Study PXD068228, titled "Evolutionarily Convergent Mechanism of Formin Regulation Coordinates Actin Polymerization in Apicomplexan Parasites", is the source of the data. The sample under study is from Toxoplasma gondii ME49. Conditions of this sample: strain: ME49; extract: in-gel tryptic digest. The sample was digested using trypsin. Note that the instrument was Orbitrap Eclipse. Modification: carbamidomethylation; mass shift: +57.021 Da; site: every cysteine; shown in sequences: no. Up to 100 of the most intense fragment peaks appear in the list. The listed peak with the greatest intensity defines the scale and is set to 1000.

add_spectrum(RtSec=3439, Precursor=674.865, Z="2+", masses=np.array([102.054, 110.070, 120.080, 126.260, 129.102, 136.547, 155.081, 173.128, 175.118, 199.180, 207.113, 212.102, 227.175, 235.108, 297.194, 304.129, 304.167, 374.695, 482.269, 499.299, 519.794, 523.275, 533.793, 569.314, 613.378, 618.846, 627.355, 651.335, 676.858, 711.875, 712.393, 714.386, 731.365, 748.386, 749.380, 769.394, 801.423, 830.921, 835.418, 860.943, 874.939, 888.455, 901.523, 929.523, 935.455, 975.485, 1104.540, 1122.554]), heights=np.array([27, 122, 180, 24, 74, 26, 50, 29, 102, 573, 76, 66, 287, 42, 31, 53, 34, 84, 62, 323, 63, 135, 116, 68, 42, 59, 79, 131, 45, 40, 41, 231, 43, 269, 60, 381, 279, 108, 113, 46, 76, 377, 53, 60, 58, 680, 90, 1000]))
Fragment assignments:
y1 175.118
y4 499.299
y5 627.355
y6 714.386
y7 801.423
y8 888.455
y9 975.485
y10 1122.554
b2 227.175
y4-NH3 482.269
y10-H2O 1104.540
a2 199.180
internal-FS-CO 207.113
internal-PN 212.102
internal-FS 235.108
F immonium 120.080
Possible sequences: {"LIFSSSSQPNLR": "99%"}
Modified residues: none
Theoretical neutral mass: 1347.7147 Da
Intensity explained: 63%
Backbone bonds with an ion: 8 of 11